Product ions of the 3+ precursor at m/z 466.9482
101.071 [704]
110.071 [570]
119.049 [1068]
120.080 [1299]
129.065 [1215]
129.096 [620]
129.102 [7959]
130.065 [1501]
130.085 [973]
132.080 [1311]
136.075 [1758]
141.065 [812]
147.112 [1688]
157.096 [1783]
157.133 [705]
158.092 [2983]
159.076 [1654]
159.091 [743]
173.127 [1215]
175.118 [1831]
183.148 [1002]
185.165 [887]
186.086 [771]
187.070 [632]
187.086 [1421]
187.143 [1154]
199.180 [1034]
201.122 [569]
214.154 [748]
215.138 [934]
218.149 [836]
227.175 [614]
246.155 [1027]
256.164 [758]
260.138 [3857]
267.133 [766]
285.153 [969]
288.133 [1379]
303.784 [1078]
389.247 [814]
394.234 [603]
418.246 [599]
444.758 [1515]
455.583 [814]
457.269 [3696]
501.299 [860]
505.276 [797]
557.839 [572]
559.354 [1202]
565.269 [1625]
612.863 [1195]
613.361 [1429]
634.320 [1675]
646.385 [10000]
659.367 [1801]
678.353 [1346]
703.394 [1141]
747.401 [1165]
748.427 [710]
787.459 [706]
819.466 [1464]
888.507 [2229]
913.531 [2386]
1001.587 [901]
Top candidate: GVQLITKEELIR (confidence 99%)
Formula: C62H111N17O19; Precursor mass error: -1.0 ppm; Bond coverage: 7 of 11; Observed mass: 1397.823 Da; Order taken from the database: G1-V2, E8-I11
Fragment matches: a2+ (129.102) | y1-NH3+ (158.092) | y7+ (888.507) | y1+ (175.118) | y5+ (659.367) | b2+ (157.096) | y7++ (444.758) | y10-NH3++ (613.361) | b11++ (612.863) | b3+ (285.153) | y8+ (1001.587) | y8++ (501.299) | y6+ (787.459) | imm(Q) (101.071) | y6++ (394.234) | y9++ (557.839)

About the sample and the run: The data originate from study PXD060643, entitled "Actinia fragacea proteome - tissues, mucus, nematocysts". The sample was obtained from Actinia fragacea. Recorded for this sample: extract: SDT buffer protein extract, trypsin digest. Enzyme used for proteolysis: trypsin. These are HCD spectra acquired on Q Exactive HF.